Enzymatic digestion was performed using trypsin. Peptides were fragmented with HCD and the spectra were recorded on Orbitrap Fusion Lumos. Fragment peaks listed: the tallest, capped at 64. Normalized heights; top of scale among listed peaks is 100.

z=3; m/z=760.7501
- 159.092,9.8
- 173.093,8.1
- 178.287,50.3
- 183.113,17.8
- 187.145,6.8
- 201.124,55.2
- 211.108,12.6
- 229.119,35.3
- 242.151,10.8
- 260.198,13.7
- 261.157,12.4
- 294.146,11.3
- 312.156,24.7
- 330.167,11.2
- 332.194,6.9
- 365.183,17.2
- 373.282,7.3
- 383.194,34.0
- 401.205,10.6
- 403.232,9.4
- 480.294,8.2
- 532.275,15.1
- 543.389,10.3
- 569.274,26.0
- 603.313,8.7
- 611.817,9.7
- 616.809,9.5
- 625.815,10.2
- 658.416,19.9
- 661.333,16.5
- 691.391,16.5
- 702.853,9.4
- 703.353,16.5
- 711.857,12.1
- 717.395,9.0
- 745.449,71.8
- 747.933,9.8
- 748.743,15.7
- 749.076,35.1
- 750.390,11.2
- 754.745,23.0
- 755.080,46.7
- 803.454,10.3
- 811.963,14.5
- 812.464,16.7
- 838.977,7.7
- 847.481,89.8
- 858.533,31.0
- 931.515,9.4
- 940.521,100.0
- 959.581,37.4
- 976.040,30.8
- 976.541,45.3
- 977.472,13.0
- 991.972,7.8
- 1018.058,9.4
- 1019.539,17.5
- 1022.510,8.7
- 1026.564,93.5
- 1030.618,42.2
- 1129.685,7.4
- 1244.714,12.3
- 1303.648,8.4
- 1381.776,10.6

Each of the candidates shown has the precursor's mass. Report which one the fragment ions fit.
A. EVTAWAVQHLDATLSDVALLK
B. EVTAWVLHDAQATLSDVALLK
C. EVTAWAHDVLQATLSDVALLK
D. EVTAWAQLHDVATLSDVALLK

The answer is D, EVTAWAQLHDVATLSDVALLK.

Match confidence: 99%
Annotated peaks:
immonium W: 159.09
int(TA): 173.09
y3++: 187.15
a2: 201.12
b2-H2O: 211.11
b2: 229.12
int(QL): 242.15
y2: 260.20
b3-H2O: 312.16
b3: 330.17
y3: 373.28
b4-H2O: 383.19
b4: 401.21
y9++: 480.29
y5: 543.39
b5-H2O: 569.27
b11-H2O++: 616.81
b11++: 625.82
y6: 658.42
b12++: 661.33
y13++: 691.39
b13-H2O++: 702.85
b13++: 711.86
y7: 745.45
y14++: 747.93
prec-H2O+++: 754.75
prec-NH3+++: 755.08
y15-NH3++: 803.45
y15++: 811.96
y15++ M+1: 812.46
y16++: 847.48
y8: 858.53
y17-H2O++: 931.52
y17++: 940.52
y9: 959.58
y18++: 976.04
y18++ M+1: 976.54
y19-NH3++: 1018.06
y19++: 1026.56
y10: 1030.62
y11: 1129.69
y12: 1244.71
b12-H2O: 1303.65
y13: 1381.78